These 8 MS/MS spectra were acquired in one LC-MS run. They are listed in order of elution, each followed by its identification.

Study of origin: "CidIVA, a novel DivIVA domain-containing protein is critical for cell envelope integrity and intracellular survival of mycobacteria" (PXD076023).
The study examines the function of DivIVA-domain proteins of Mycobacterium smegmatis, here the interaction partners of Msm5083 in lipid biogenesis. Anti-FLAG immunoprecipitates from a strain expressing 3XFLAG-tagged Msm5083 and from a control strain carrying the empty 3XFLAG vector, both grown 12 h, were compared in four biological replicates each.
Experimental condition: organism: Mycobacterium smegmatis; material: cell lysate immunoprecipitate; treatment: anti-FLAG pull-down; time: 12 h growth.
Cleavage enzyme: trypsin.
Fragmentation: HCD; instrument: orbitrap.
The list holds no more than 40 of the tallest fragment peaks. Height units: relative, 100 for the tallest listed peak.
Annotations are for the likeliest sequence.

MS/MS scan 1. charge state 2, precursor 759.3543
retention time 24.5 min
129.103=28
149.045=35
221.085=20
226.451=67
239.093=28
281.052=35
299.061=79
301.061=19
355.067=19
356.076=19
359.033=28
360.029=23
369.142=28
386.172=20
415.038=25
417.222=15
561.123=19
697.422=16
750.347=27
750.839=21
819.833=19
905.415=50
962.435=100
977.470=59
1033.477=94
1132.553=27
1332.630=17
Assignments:
mz,ion
369.142,b4-NH3
386.172,b4
417.222,y4
750.347,precursor-H2O 2+
750.839,precursor-NH3 2+
905.415,y8
962.435,y9
1033.477,y10
1132.553,y11
1332.630,y13
Peptide: QGAEVAGPEFDANGR (prob. 0.90)
Calculated monoisotopic mass: 1516.6906 Da

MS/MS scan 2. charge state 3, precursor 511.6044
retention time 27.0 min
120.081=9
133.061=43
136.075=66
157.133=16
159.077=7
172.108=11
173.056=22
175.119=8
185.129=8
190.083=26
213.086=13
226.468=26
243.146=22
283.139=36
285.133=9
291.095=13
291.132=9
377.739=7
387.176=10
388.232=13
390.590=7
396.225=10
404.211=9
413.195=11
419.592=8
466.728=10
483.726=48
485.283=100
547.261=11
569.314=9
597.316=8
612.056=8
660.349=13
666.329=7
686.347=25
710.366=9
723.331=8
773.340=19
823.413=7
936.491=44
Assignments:
mz,ion
120.081,imm F
157.133,a2
175.119,y1
185.129,b2
243.146,y5 2+
388.232,y4
413.195,QFH internal
485.283,y5
597.316,b5
666.329,y13-NH3 2+
710.366,y14 2+
936.491,y10
Peptide: LAQFHPAAPDPGGVR (prob. 0.90)
Calculated monoisotopic mass: 1531.7896 Da

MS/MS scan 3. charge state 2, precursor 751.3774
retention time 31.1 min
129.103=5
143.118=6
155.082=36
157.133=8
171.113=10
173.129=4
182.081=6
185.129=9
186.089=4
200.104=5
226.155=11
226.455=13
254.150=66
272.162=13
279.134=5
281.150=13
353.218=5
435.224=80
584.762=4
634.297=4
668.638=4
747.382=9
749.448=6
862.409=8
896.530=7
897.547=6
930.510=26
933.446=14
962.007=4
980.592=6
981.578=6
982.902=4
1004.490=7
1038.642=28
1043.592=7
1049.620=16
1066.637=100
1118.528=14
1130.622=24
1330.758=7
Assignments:
mz,ion
157.133,a2
185.129,b2
634.297,y6
747.382,y7
862.409,y8
933.446,y9
1004.490,y10
1118.528,y11
Peptide: AIAQNAADIEAMGAR (prob. 0.90)
Calculated monoisotopic mass: 1500.7355 Da

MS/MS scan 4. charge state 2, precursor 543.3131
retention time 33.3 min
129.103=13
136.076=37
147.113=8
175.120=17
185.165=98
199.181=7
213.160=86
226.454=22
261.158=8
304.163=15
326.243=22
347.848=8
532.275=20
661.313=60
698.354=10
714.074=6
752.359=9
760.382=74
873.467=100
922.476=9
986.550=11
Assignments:
mz,ion
175.120,y1
185.165,a2
213.160,b2
304.163,y2
326.243,b3
532.275,y4
661.313,y5
760.382,y6
873.467,y7
986.550,y8
Peptide: VLLVEVEER (prob. 0.99)
Calculated monoisotopic mass: 1084.6128 Da

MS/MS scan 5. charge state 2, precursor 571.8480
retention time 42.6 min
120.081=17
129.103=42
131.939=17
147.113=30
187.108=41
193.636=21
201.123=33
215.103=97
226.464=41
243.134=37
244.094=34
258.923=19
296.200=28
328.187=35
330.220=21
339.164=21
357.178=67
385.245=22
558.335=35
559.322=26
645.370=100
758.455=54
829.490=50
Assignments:
mz,ion
201.123,b2
296.200,b3-H2O
385.245,b4
558.335,y6
645.370,y7
758.455,y8
829.490,y9
Peptide: LSIAISAIAGAR (prob. 0.90)
Calculated monoisotopic mass: 1141.6819 Da

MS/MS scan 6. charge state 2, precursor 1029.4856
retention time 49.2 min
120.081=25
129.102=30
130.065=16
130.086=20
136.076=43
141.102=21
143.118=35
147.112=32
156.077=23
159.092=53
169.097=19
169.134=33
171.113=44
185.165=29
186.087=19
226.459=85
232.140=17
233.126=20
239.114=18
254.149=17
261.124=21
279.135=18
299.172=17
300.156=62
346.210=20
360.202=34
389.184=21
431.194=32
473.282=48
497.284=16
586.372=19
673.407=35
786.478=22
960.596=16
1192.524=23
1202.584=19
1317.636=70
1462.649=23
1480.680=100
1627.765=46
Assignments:
mz,ion
120.081,imm F
136.076,imm Y
143.118,a2
171.113,b2
186.087,QG internal
232.140,y2
299.172,IQG internal
300.156,b3
360.202,y3
431.194,b4
473.282,y4
586.372,y5
673.407,y6
786.478,y7
1202.584,y11
1317.636,y12
1480.680,y13
1627.765,y14
Peptide: AVEMFYDDDADLSIIQGR (prob. 0.90)
Calculated monoisotopic mass: 2056.9412 Da

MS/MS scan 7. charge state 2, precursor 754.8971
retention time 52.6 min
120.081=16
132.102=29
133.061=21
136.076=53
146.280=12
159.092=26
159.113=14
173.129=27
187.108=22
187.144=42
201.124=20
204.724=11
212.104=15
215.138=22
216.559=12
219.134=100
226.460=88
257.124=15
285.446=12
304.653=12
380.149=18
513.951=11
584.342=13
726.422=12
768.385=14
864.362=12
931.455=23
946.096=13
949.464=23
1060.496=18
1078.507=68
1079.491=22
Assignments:
mz,ion
132.102,y1
136.076,imm Y
159.113,VS-CO internal
187.108,VS internal
187.144,a2
201.124,y2-H2O
215.138,b2
219.134,y2
257.124,AGQ internal
380.149,SYE internal
584.342,b6
768.385,b8-H2O
931.455,b9-H2O
949.464,b9
1060.496,b10-H2O
1078.507,b10
Peptide: TLAGQLDSYEIVSL (prob. 0.90)
Calculated monoisotopic mass: 1507.7770 Da

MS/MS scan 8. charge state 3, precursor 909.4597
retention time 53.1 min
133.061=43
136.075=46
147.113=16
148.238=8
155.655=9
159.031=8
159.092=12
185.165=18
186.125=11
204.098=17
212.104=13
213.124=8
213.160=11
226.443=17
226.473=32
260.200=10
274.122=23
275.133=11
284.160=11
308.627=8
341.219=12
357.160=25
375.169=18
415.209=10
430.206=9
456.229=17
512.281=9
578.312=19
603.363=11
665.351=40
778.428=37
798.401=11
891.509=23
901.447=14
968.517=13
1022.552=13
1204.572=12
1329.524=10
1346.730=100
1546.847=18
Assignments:
mz,ion
136.075,imm Y
147.113,y1
512.281,b5
578.312,y6
665.351,y7
778.428,y8
798.401,b9
891.509,y9
968.517,b11
1022.552,y10
Peptide: LAQQAAGSAVAYLDDETMLLSATTASK (prob. 0.90)
Calculated monoisotopic mass: 2725.3480 Da